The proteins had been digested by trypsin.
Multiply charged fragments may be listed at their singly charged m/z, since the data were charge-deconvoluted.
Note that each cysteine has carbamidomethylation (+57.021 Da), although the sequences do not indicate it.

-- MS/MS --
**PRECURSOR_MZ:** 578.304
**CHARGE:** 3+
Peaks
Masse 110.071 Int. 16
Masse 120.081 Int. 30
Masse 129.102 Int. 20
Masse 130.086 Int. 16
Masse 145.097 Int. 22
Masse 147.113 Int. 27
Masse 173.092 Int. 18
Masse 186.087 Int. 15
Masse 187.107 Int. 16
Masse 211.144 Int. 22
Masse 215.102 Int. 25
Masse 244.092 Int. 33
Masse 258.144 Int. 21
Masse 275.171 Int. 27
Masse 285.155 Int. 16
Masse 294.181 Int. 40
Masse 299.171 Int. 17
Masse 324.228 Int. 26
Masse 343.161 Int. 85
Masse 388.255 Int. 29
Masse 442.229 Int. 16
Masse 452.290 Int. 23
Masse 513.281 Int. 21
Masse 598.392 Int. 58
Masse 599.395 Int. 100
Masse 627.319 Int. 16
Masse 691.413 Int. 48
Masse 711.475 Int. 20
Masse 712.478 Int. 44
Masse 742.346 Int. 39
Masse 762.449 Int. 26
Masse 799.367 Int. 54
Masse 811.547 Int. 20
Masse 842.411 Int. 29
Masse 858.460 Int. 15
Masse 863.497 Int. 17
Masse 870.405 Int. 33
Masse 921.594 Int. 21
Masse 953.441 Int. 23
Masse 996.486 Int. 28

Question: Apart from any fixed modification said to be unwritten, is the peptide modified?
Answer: None.

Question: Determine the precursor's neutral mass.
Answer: Neutral mass: 1731.890 Da; formula: (m/z − 1.00728) × 3.

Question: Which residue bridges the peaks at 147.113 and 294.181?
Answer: The step is 147.068; phenylalanine (F) has residue mass 147.068 and matches it.

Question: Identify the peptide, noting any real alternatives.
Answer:
1. NRLENDGATALANVFK (prob. 0.99)

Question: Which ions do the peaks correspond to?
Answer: imm. F at 120.081, y1-H2O at 129.102, y1-NH3 at 130.086, y1 at 147.113, int(DGA) at 244.092, int(ANV) at 285.155, y2 at 294.181, int(LAN) at 299.171, b4 at 513.281, b5 at 627.319, y6 at 691.413, b6 at 742.346, y7 at 762.449, b7 at 799.367, a8 at 842.411, y8 at 863.497, b8 at 870.405, b9-H2O at 953.441

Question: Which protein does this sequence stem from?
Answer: SFRICE_017331 (SFRICE_017331, A0A2H1VYE5, Spodoptera frugiperda), residues 360 to 375; the same sequence is also encoded elsewhere (other genes: 2).

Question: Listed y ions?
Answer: y1, y2, y6, y7 and y8.